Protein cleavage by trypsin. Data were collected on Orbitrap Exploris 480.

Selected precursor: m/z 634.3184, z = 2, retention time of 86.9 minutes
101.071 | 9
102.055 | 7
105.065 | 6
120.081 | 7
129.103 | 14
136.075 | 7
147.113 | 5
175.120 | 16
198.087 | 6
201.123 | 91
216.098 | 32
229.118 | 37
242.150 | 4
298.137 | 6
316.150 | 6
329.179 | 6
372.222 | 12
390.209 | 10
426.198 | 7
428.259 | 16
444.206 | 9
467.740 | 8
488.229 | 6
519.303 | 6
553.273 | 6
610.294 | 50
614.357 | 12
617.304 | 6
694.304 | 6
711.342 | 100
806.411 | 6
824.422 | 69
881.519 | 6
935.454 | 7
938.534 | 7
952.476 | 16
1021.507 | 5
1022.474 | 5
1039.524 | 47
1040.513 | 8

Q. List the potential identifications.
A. DISQLTGYTNR
Match probability: 0.99
Next best: none

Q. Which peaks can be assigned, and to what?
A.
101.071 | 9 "immonium Q"
102.055 | 7 "?"
105.065 | 6 "?"
120.081 | 7 "?"
129.103 | 14 "?"
136.075 | 7 "immonium Y"
147.113 | 5 "?"
175.120 | 16 "y1+"
198.087 | 6 "int(SQ-H2O)"
201.123 | 91 "a2+"
216.098 | 32 "int(SQ)"
229.118 | 37 "b2+"
242.150 | 4 "int(QL)"
298.137 | 6 "b3-H2O+"
316.150 | 6 "b3+"
329.179 | 6 "int(ISQ)"
372.222 | 12 "?"
390.209 | 10 "y3+"
426.198 | 7 "b4-H2O+"
428.259 | 16 "?"
444.206 | 9 "b4+"
467.740 | 8 "y8-H2O++"
488.229 | 6 "?"
519.303 | 6 "?"
553.273 | 6 "y4+"
610.294 | 50 "y5+"
614.357 | 12 "?"
617.304 | 6 "?"
694.304 | 6 "?"
711.342 | 100 "y6+"
806.411 | 6 "y7-H2O+"
824.422 | 69 "y7+"
881.519 | 6 "?"
935.454 | 7 "y8-NH3+"
938.534 | 7 "?"
952.476 | 16 "y8+"
1021.507 | 5 "y9-H2O+"
1022.474 | 5 "?"
1039.524 | 47 "y9+"
1040.513 | 8 "?"

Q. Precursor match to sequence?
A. The calculated m/z equals 634.3175; accordingly, the error equals +1.4 ppm.

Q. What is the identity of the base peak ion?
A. The peak at m/z 711.342 belongs to y6+, i.e. the last 6 residues (TGYTNR), charge 1+.